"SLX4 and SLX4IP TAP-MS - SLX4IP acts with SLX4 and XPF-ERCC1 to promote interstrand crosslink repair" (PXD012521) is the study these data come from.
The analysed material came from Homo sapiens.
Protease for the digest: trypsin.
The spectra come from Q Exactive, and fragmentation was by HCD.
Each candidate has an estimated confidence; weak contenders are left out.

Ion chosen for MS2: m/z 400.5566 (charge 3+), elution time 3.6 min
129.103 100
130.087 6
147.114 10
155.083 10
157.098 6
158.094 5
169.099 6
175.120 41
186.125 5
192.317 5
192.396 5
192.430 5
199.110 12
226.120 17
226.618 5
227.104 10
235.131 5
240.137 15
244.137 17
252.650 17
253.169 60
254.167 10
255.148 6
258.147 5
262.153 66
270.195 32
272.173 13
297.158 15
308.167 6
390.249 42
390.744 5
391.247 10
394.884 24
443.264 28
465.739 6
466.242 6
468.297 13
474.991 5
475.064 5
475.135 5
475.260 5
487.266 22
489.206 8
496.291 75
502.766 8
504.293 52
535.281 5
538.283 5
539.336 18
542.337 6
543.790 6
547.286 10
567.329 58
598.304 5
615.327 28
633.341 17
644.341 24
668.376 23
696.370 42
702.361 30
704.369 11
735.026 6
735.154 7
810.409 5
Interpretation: IRPEAENKSR, 99%
Formula: C49H86N18O17; Monoisotopic mass: 1198.6418 Da; Error: +5.1 ppm; Matched intensity: 64%; Cleavages seen: 8 of 9; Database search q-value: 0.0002; Protein: Structure-specific endonuclease subunit SLX4 (SLX4, Q8IY92); Residues the ladder does not order: P3-E4
Peak labels: 158.094: y1-NH3, 175.120: y1, 199.110: internal PE-CO, 227.104: internal PE, 240.137: b4-NH3(2+), 244.137: y4-NH3(2+), 252.650: y4(2+), 253.169: b2-NH3, 262.153: y2, 270.195: b2, 308.167: y5-H2O(2+), 390.249: y3, 394.884: precursor-NH3(3+), 465.739: y8(2+), 466.242: y8(2+) isotope, 468.297: a4, 487.266: y4-NH3, 496.291: b4, 504.293: y4, 535.281: y9-NH3(2+), 539.336: a5, 543.790: y9(2+), 567.329: b5, 615.327: y5-H2O, 633.341: y5, 668.376: a6, 696.370: b6, 704.369: y6, 810.409: b7